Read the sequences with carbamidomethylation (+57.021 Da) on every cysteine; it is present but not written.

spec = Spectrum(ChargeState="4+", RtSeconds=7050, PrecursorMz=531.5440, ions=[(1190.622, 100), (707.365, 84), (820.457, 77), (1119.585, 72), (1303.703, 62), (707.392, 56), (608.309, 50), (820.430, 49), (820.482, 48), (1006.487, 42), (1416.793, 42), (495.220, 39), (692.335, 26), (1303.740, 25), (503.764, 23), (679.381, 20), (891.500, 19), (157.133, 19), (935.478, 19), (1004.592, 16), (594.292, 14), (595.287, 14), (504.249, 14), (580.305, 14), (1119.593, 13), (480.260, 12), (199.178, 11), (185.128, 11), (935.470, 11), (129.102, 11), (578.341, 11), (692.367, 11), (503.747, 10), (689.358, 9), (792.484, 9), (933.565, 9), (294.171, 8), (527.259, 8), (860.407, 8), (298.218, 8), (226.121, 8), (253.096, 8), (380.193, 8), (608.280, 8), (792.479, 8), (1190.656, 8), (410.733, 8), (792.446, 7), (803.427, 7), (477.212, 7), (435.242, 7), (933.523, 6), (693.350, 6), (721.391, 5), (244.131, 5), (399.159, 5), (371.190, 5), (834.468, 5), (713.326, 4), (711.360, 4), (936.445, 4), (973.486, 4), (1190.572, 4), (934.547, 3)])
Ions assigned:
mz,ion
1190.622,y10
707.365,b6
820.457,b7
1119.585,y9
1303.703,y11
608.309,b5
820.430,y6
1006.487,y8
1416.793,y12
495.220,b4
692.335,y5
1303.740,b12
679.381,a6
157.133,int. IA-CO
1004.592,b9
595.287,y4
480.260,y3
185.128,int. IA
935.470,y7
129.102,y1-H2O
503.747,y8^2
689.358,b6-H2O
527.259,int. KPDW
380.193,b3
410.733,b7^2
477.212,b4-H2O
435.242,y11^3
933.523,b8
244.131,int. DK
371.190,int. ALAD
Peptide: IEHDLVLIALADKPDWFK
Confidence in the match: very high
Modifications: none; Formula: C101H155N23O27; Monoisotopic mass: 2122.1463 Da; Error: +0.3 ppm; Intensity explained: 68%; Backbone bonds with an ion: 13 of 17; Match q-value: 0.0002; Observed mass: 2122.147 Da; Order taken from the database: I1-H3, W16-K18

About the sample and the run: The sample is from Fasciola hepatica. Sample details: material: extracellular vesicles from excretory-secretory products; time: adult stage, 5 h culture; extract: gravity flow dialysis isolation. Protease used: trypsin.